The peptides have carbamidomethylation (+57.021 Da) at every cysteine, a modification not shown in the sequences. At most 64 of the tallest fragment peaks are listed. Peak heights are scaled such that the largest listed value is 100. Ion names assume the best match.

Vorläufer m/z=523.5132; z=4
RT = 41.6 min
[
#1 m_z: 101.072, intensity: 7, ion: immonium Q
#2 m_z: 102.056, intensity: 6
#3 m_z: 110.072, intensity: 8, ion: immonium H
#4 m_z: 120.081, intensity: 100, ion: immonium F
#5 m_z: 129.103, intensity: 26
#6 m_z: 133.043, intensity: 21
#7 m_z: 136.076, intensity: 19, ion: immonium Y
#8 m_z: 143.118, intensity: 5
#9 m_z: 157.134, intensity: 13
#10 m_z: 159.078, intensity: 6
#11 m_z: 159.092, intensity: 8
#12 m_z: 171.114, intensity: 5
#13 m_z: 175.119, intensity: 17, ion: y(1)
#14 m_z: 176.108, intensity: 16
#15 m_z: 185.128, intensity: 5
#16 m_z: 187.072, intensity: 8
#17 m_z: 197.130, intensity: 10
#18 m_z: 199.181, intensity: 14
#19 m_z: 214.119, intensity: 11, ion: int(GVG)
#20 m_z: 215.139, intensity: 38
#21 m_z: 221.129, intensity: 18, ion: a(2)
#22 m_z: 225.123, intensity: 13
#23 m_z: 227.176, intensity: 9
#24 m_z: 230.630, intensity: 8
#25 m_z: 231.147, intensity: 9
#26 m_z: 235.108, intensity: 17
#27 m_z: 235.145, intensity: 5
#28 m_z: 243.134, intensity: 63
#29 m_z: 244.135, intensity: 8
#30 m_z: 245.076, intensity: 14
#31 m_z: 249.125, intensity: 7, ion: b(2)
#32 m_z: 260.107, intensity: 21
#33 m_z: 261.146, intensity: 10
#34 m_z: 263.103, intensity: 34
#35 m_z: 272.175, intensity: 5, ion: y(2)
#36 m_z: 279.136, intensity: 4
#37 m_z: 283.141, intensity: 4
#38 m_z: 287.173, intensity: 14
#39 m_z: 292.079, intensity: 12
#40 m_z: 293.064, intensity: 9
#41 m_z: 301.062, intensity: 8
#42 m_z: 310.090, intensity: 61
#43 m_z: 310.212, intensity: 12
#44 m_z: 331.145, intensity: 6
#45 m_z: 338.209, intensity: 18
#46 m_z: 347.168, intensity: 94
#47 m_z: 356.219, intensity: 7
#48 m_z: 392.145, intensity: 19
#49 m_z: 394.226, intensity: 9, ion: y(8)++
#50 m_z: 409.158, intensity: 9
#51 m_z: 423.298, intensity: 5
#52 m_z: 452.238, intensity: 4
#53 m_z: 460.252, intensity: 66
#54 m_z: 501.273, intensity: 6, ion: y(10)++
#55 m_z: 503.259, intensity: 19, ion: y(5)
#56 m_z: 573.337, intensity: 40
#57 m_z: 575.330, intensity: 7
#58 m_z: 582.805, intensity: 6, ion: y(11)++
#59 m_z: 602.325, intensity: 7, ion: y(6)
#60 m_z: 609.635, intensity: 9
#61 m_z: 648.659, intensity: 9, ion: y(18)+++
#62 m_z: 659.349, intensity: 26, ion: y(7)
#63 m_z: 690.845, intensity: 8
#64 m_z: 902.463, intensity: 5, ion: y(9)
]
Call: FTQDHQGIYVDKGVGSSPR
Confidence in the match: 99%
Monoisotopic mass: 2090.0181 Da | Bonds covered: 11 of 18 | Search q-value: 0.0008 | Residues the ladder does not order: Q3-I8, G15-S17

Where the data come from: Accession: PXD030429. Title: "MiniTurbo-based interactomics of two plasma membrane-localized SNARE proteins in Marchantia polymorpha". The material is from Marchantia polymorpha. Peptides were produced with trypsin as the protease. The measurements used Q Exactive as the mass spectrometer and HCD for fragmentation.